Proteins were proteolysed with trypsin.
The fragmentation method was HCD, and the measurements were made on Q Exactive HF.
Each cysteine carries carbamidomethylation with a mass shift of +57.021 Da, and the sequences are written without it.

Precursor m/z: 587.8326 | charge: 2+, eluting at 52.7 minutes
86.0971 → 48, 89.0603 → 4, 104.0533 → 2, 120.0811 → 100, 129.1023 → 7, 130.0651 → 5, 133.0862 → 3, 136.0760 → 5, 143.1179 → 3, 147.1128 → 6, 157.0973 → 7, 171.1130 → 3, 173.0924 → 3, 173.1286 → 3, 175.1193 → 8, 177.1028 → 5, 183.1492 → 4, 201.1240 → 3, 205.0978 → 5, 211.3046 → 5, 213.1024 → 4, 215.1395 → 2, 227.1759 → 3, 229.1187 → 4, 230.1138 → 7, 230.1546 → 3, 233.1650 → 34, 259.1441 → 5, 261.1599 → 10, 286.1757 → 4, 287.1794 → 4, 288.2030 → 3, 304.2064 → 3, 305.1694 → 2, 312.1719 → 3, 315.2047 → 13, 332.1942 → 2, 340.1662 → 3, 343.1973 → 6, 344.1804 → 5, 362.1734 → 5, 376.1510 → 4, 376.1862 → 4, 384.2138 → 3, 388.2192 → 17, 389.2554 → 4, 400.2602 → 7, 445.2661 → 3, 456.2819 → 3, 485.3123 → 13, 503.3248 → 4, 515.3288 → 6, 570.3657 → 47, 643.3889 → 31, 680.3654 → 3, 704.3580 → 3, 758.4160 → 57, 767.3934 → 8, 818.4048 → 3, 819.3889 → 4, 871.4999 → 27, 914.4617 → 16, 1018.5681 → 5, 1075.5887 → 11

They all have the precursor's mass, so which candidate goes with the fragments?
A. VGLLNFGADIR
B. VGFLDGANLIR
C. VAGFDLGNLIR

The answer is B, VGFLDGANLIR. Series b and y, matched ions: 5 for A, 9 for B and 5 for C.

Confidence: almost certain
Peak labels: y1 175.1193; y2 288.2030; y4 515.3288; y6 643.3889; y7 758.4160; y8 871.4999; y9 1018.5681; y10 1075.5887; b2 157.0973; a2 129.1023; int(GF-CO) 177.1028; int(LD-CO) 201.1240; int(GF) 205.0978; int(LI) 227.1759; int(LD) 229.1187; int(FL-CO) 233.1650; int(FL) 261.1599; int(FLD) 376.1862; immonium L/I 86.0971; immonium F 120.0811